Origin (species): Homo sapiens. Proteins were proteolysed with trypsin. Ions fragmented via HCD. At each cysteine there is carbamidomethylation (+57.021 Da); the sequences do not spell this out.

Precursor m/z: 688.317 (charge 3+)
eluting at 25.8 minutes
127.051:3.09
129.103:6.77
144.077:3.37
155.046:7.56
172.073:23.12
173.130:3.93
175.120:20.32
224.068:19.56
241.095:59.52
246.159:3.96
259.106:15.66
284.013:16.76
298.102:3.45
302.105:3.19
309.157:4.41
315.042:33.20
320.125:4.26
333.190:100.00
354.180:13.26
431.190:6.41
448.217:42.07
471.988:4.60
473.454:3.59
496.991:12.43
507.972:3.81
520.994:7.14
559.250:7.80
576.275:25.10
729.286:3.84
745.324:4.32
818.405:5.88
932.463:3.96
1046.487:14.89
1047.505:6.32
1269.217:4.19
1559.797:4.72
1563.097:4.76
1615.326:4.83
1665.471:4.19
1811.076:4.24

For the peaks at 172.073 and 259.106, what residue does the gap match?
Between the peaks lies a gap of 87.033, matching serine (S), for which the residue mass is 87.032.

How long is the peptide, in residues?
Its length is 19 residues.

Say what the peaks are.
175.120 [y1]; 246.159 [y2]; 333.190 [y3]; 448.217 [y4]; 576.275 [y5]; 818.405 [y7]; 1046.487 [y9]; 172.073 [b2]; 259.106 [b3]; 431.190 [y4-NH3]; 559.250 [y5-NH3]; 155.046 [b2-NH3]; 241.095 [b3-H2O]; 354.180 [b4-H2O]; 144.077 [a2]

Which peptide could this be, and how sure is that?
{"NGSIEGEDSKNNELQN[+0.9840]SAR": "almost certain"}

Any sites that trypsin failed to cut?
Count: 1. Location: after K10.

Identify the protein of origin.
Zinc finger protein 394 (ZNF394, Q53GI3), residues 273 to 291.